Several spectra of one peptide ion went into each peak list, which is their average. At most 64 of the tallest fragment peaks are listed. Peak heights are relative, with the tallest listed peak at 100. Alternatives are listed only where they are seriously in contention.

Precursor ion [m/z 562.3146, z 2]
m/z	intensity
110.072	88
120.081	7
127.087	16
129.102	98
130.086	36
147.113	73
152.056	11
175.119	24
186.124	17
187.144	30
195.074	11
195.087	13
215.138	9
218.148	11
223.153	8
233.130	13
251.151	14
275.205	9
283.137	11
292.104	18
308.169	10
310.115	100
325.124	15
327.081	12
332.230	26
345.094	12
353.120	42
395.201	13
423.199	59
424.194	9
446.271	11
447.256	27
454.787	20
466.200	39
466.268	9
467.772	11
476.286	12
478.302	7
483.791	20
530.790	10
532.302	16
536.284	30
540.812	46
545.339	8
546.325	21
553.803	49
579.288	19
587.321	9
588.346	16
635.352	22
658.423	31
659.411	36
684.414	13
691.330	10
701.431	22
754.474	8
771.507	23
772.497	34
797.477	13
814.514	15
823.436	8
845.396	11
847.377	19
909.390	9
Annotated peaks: 147.113 [y1 +K]; 275.205 [y2 +K]; 332.230 [y3 +G]; 446.271 [y4 +N]; 545.339 [y5 +V]; 658.423 [y6 +I]; 771.507 [y7 +L]; 454.787 [y8 2+ +H]; 353.120 [b3 +[Carbamyl]-DGH]; 466.200 [b4 +L]; 579.288 [b5 +I]; 129.102 [y1-H2O]; 130.086 [y1-NH3]; 754.474 [y7-NH3]; 325.124 [a3]; 553.803 [precursor-NH3 2+]; 308.169 [int(GHL)]; 110.072 [Imm-H]
Peptide matches:
  [Carbamyl]-DGHLIVNGKK 99%
Formula: C48H82N16O15
Calculated mass: 1122.6146 Da
Cleavages seen: 8 of 9
Protein match: Glyceraldehyde-3-phosphate dehydrogenase A (gapA, P0A9B2)
Residues: 62-71
Taxon: Escherichia coli
Residues whose order the peaks leave open: D1-G2

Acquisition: The sample originates from Escherichia coli. The experiment used HCD for fragmentation.